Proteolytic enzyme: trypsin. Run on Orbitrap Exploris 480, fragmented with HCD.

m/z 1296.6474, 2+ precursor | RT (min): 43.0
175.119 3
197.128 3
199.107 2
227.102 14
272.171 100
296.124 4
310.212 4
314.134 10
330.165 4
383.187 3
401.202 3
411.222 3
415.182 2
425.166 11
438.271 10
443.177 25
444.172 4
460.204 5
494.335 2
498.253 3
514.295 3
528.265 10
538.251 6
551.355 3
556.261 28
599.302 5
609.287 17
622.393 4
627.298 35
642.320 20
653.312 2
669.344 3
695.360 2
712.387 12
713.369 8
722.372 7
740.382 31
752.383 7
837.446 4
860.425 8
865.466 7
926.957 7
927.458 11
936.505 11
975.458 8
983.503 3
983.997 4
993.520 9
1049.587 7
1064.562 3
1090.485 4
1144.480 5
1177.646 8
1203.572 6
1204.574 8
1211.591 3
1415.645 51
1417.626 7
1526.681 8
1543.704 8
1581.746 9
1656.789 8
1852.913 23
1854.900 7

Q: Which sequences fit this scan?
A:
1. ALPESELPVLQPDLDDFAPTGDPR 99%

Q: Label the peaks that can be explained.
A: y1 = 175.12; int. PV = 197.13; int. PT = 199.11; int. PE = 227.10; y2 = 272.17; int. PES-H2O = 296.12; int. LPV = 310.21; int. PES = 314.13; int. SEL = 330.17; b4 = 411.22; int. PVLQ = 438.27; int. PESE = 443.18; b5 = 498.25; int. PESEL = 556.26; a6 = 599.30; b6-H2O = 609.29; b6 = 627.30; y6 = 642.32; int. PESELP = 653.31; a7 = 712.39; b7-H2O = 722.37; b7 = 740.38; b8 = 837.45; y8 = 860.43; y17^2 = 926.96; y17^2+i = 927.46; b9 = 936.51; y9 = 975.46; y18^2 = 983.50; y18^2+i = 984.00; b10 = 1049.59; y10 = 1090.49; b11 = 1177.65; y11 = 1203.57; y22^2 = 1204.57; y13 = 1415.65; y14-NH3 = 1526.68; y14 = 1543.70; y15 = 1656.79; y17 = 1852.91

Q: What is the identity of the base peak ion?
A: m/z 272.171 is assigned as y2, that is, the last 2 residues (PR), charge 1+.

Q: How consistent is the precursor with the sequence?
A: The mass error is +1.8 ppm, as the calculated m/z is 1296.6450.